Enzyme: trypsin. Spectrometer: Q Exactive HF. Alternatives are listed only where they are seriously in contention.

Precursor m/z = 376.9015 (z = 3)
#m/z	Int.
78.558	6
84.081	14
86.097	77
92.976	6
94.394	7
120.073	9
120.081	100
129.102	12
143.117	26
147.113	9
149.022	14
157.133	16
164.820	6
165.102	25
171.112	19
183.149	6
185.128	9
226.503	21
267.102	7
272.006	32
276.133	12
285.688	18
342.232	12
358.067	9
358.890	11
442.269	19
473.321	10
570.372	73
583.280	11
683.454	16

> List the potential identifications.
FQAVLPLRGK
ID confidence: very high, 99%

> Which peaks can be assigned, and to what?
84.081 (immonium K-NH3), 86.097 (immonium L/I), 120.081 (immonium F), 129.102 (y1-H2O), 143.117 (int AV-CO), 147.113 (y1), 171.112 (int AV), 276.133 (b2), 285.688 (y5++), 342.232 (y6++), 473.321 (y4), 570.372 (y5), 683.454 (y6)